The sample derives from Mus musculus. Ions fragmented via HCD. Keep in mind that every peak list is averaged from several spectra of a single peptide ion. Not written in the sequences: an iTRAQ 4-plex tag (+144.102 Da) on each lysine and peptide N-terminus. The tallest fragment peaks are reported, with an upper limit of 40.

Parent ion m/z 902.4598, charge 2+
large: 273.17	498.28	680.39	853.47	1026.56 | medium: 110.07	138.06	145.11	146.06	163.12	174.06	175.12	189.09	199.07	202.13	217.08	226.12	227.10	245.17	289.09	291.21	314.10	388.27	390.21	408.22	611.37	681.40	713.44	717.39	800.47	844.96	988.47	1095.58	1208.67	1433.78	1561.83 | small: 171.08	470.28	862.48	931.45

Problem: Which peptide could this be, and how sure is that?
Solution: GAPQLS[Phospho]PESPLLSGAR
Assignment confidence: 0.99

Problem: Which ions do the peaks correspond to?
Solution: 145.11 [whole tag], 175.12 [y1], 189.09 [internal ES-CO], 199.07 [internal ES-H2O], 202.13 [b1], 217.08 [internal ES], 226.12 [internal PQ], 227.10 [internal PE], 245.17 [a2], 273.17 [b2], 390.21 [y4], 470.28 [a4], 498.28 [b4], 611.37 [b5], 680.39 [b6-H3PO4], 681.40 [b6-H3PO4 M+1], 713.44 [y7], 717.39 [y14-H3PO4^2], 800.47 [y8], 853.47 [precursor-H3PO4^2], 1026.56 [y10], 1095.58 [y11-H3PO4], 1208.67 [y12-H3PO4], 1433.78 [y14-H3PO4]

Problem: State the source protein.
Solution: Max-like protein X (Mlx, O08609), residues 40 to 55.